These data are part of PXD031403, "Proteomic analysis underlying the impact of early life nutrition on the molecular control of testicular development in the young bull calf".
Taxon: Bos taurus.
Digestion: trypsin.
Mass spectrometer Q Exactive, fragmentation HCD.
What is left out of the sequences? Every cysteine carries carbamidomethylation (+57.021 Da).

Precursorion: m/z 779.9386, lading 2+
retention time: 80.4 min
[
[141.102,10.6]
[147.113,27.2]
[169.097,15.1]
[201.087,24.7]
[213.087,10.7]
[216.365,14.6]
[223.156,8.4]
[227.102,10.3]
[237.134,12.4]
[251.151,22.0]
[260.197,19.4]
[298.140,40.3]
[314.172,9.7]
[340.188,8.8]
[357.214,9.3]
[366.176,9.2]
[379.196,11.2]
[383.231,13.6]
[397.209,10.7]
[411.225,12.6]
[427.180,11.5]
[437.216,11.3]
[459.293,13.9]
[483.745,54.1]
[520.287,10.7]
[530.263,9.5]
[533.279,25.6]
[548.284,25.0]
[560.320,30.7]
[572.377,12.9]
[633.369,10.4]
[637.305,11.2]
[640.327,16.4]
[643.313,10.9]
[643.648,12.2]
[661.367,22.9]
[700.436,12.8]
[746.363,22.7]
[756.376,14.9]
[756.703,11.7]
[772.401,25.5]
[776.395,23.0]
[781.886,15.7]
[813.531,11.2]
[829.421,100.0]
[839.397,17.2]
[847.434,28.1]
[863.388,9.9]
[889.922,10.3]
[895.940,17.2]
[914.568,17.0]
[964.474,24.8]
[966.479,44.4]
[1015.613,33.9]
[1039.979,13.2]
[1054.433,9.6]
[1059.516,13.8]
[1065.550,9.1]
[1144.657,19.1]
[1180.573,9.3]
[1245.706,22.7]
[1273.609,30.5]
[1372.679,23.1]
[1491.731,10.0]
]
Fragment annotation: 147.11 y1 +K; 260.20 y2 +L; 459.29 y4 +AQ; 572.38 y5 +L; 700.44 y6 +Q; 914.57 y8 +TL; 1015.61 y9 +T; 1144.66 y10 +E; 1245.71 y11 +T; 201.09 b2 +EA; 314.17 b3 +L; 746.36 b7; 397.21 b4-H2O
Likeliest peptide: EALTETTLQLAQLK
Certainty: firm
Mods: none
Formula: C68H119N17O24
Theoretical neutral mass: 1557.8614 Da
Precursor mass error: +0.8 ppm
Backbone bonds with an ion: 11 of 13
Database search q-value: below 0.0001
Taxon: Bos taurus
Observed mass: 1557.863 Da
Likely co-fragmented peptide: APEIHLDAPDVDVHGPDWNLK, 3+, precursor 780.05. Ions: 169.10 b2; 298.14 b3; 411.23 b4; 548.28 b5; 560.32 y4; 661.37 b6; 772.40 y6; 776.40 b7; 829.42 y7; 847.43 b8; 966.48 y8; 1059.52 b10; 1065.55 y9; 1180.57 y10; 1273.61 b12; 1372.68 b13; 1491.73 y13